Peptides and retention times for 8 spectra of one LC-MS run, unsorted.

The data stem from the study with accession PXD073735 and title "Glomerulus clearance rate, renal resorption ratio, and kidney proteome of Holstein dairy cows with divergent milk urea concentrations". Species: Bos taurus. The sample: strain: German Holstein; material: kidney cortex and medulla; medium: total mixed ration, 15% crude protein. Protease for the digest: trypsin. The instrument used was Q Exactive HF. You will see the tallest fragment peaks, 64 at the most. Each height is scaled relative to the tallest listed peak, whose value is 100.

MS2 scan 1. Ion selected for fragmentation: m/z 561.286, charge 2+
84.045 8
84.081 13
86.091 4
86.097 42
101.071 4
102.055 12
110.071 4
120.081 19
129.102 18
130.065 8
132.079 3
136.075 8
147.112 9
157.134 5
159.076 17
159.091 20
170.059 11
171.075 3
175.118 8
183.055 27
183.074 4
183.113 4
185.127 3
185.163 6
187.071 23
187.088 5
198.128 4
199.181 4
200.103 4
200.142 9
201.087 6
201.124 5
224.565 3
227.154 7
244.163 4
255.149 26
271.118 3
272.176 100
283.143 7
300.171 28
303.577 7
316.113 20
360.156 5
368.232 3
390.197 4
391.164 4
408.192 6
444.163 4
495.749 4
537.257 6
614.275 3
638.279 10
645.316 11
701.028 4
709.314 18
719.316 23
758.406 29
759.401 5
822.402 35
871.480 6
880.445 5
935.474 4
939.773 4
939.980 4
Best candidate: WIIATENM(+15.99)K
Posterior probability: 99%
Interpreted peaks: y1 +K 147.112, y3 +NM(+15.99) 408.192, y5 +TE 638.279, y6 +A 709.314, y7 +I 822.402, y8 +I 935.474, b2 +WI 300.171, y1-18 129.102, y3-17 391.164, y6-64 645.316, y7-64 758.406, a2 272.176, E-18 immonium 84.045, K-17 immonium 84.081, L/I immonium 86.097, E immonium 102.055, W immonium 159.091
Recorded at 41.5 min

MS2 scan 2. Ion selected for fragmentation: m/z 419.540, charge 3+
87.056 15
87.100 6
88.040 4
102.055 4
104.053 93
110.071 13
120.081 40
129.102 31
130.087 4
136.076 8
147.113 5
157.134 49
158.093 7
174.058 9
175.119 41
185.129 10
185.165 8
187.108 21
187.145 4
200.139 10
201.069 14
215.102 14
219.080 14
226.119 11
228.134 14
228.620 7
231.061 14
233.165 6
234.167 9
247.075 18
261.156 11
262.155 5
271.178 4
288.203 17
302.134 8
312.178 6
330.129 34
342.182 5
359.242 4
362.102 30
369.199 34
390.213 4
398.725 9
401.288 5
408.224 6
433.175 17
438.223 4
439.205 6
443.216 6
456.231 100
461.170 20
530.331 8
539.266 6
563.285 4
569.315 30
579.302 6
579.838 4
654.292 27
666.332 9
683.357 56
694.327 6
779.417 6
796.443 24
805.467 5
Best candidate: MDDVINISGHR
Posterior probability: 99%
Interpreted peaks: y1 +R 175.119, y2 +H 312.178, y3 +G 369.199, y4 +S 456.231, y4^2 228.620, y5 +I 569.315, y6 +N 683.357, y6^2 342.182, y7 +I 796.443, y7^2 398.725, y10^2 +DDV 563.285, b2 +MD 247.075, b3 +D 362.102, b4 +V 461.170, y1-17 158.093, y4-18 438.223, y4-17 439.205, y6-17 666.332, y7-17 779.417, y7-17^2 390.213, a2 219.080, a4 433.175, internal DV-28 187.108, internal IN-28 200.139, internal DV 215.102, internal IN 228.134, internal DD 231.061, internal DDV 330.129, internal DDVI 443.216, N immonium 87.056, D immonium 88.040, M immonium 104.053, H immonium 110.071
Recorded at 37.6 min

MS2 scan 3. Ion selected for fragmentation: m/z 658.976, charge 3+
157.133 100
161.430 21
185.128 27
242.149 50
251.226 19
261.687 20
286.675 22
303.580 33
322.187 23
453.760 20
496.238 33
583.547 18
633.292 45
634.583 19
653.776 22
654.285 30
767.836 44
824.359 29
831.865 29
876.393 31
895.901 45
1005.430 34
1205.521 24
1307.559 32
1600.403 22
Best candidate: ALGAQDLTEAEGWHC(+71.04)FR
Posterior probability: 99%
Interpreted peaks: y2 +FR 322.187, y3 +C(+71.04) 496.238, y4 +H 633.292, y6 +GW 876.393, y7 +E 1005.430, y9 +EA 1205.521, y10^2 +T 653.776, y12^2 +DL 767.836, y13^2 +Q 831.865, y15^2 +GA 895.901, b2 +AL 185.128, b3 +G 242.149, a2 157.133
Recorded at 56.3 min

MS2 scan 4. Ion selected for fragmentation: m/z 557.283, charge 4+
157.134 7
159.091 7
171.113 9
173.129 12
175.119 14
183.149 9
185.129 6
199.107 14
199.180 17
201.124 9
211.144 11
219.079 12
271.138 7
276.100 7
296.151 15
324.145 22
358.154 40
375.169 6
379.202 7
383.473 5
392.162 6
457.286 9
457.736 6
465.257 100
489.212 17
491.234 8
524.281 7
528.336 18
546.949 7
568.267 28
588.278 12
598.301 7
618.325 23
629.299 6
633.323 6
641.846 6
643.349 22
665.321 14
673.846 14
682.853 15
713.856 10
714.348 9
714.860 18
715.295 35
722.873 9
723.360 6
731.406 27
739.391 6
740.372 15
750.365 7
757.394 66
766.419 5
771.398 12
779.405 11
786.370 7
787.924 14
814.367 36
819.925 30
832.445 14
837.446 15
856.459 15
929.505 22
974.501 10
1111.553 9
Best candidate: M(+15.99)AGVNVPLVAM(+15.99)HHAYVVTER
Posterior probability: 99%
Interpreted peaks: y1 +R 175.119, y6 766.419, y7 +A 837.446, y8 +H 974.501, y9 +H 1111.553, y11^2 +AM(+15.99) 665.321, y12^2 +V 714.860, y13^2 +L 771.398, y14^2 +P 819.925, y14^3 546.949, b2 +M(+15.99)A 219.079, b3 +G 276.100, b4 +V 375.169, b5 +N 489.212, b6 +V 588.278, y11-64^2 633.323, y12-64^2 682.853, y14-64^2 787.924, b6-64 524.281
Probably co-isolated: HWPFM(+15.99)VVNDAGRPK, 3+, precursor 557.28. Ions: b2 324.145, y4 457.286, b4 568.267, y6 643.349, y7 757.394, b6 814.367, y8 856.459
Recorded at 41.6 min

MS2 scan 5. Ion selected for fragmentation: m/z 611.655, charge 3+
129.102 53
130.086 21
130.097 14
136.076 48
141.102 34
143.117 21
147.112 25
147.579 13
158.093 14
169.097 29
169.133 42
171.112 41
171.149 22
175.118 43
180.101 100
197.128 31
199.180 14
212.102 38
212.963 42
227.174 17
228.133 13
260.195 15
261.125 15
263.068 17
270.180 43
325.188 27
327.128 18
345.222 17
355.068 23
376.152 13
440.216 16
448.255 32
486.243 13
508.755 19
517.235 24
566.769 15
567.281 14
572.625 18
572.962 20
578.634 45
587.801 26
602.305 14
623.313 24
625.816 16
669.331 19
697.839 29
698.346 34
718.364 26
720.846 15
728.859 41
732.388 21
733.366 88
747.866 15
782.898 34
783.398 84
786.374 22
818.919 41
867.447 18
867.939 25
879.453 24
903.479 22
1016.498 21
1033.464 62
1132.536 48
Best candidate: VPATTLYAHFEQTNIK
Posterior probability: 99%
Interpreted peaks: y1 +K 147.112, y2 +I 260.195, y6 732.388, y7 +F 879.453, y8 +H 1016.498, y8^2 508.755, y10^2 +YA 625.816, y13^2 +TTL 783.398, y14^2 +A 818.919, y15^2 +P 867.447, y15^3 578.634, b2 +VP 197.128, y1-18 129.102, y1-17 130.086, a2 169.133, Y immonium 136.076
Probably co-isolated: IM(+15.99)DPNIVGSEHYDVAR, 3+, precursor 611.29. Ions: y1 175.118, b2 261.125, y3 345.222, b3 376.152, y5 623.313, y9 1033.464, y10 1132.536
Recorded at 46.1 min

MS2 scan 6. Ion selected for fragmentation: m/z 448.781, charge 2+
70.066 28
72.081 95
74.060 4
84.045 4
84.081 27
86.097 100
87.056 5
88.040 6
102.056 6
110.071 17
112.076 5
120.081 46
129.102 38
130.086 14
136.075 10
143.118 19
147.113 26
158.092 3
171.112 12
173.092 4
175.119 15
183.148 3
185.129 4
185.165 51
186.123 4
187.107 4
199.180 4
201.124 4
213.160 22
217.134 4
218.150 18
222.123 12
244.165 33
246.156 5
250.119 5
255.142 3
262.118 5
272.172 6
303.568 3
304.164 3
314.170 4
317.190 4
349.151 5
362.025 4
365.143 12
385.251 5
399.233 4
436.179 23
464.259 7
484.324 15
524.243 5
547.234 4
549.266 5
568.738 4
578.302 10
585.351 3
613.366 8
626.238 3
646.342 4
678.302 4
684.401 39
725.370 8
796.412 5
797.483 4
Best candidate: VLAEVLPR
Posterior probability: 99%
Interpreted peaks: y1 +R 175.119, y2 +P 272.172, y3 +L 385.251, y4 +V 484.324, y5 +E 613.366, y6 +A 684.401, y7 +L 797.483, b2 +VL 213.160, y1-17 158.092, y2-17 255.142, a2 185.165, internal LA 185.129, internal LAE 314.170, P immonium 70.066, V immonium 72.081, E-18 immonium 84.045, L/I immonium 86.097, E immonium 102.056
Probably co-isolated: VAFNFAAR, 2+, precursor 448.24. Ions: b2 171.112, y2 246.156, y3 317.190, y4 464.259, y5 578.302, y6 725.370, y7 796.412
Recorded at 42.9 min

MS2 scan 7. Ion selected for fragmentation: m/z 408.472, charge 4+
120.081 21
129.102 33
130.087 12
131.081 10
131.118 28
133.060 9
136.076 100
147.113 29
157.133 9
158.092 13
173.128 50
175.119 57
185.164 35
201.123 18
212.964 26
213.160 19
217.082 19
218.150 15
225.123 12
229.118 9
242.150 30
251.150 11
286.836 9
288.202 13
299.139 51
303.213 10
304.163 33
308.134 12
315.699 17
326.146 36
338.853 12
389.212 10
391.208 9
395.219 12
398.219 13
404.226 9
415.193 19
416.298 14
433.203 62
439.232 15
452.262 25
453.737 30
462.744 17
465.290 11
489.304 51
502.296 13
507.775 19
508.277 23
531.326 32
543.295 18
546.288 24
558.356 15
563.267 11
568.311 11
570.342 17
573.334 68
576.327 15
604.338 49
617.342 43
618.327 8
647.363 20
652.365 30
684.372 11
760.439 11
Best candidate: TSHLPRPPQALEER
Posterior probability: 99%
Interpreted peaks: y1 +R 175.119, y2 +E 304.163, y3 +E 433.203, y4 +L 546.288, y10^3 398.219, b3 +TSH 326.146, b4 +L 439.232, b7^2 +PRP 395.219, b9^2 +PQ 507.775, b9^3 338.853, b10^2 +A 543.295, y1-17 158.092, y3-18 415.193, b3-18 308.134, internal PRPPQ 576.327, internal PRPPQA 647.363, b9^2 iso1 508.277
Recorded at 27.6 min

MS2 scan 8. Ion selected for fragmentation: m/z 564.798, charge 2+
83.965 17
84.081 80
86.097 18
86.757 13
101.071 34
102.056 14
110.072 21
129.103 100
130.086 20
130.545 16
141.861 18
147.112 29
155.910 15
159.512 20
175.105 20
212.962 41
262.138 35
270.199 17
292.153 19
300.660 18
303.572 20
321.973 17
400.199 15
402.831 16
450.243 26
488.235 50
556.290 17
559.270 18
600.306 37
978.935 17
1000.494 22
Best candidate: KAQEIAPEDK
Posterior probability: 99%
Interpreted peaks: y1 +K 147.112, y2 +D 262.138, y4 +PE 488.235, y5 +A 559.270, y9 1000.494, y1-18 129.103, y1-17 130.086, precursor-17^2 556.290, K-17 immonium 84.081, L/I immonium 86.097, Q immonium 101.071, E immonium 102.056
Recorded at 10.1 min